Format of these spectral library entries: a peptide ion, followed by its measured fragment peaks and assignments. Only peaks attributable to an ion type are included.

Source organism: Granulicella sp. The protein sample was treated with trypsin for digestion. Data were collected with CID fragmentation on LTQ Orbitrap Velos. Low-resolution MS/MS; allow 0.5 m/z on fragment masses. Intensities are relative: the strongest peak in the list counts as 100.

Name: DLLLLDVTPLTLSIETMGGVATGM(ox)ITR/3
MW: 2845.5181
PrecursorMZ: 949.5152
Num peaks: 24
342.24 12 b3
455.33 11 b4
568.45 10 b5
593.35 11 y5
694.41 22 y6
764.44 8 b7-H2O
765.41 32 y7
766.56 13 y7 isotope
770.67 10 y15++
782.42 23 b7
869.74 8 b16++
883.53 46 b8
884.61 16 b8 isotope
934.01 7 y18++
978.53 38 y10
982.56 28 y19++
1033.21 100 y20++
1073.79 10 y21-H2O++
1082.77 9 y21++
1140.04 33 y22++
1196.98 69 y23++
1210.69 7 y12
1253.52 19 y24++
1336.72 16 b26++
Confidence: confident, 99%

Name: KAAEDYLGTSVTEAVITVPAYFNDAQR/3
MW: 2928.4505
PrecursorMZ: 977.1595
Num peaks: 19
541.35 5 y9++
750.42 3 y6
751.41 1 y6 isotope
768.62 5 b15++
816.09 5 b16-H2O++
824.81 2 b16++
866.56 23 b17-H2O++
875.67 11 b17++
898.13 3 y16++
913.50 4 y7
914.47 1 y7 isotope
916.20 65 b18-H2O++
925.18 22 b18++
1081.50 100 y9
1082.50 58 y9 isotope
1180.59 6 y10
1181.53 4 y10 isotope
1281.55 7 y11
1282.58 3 y11 isotope
Confidence: confident, 99%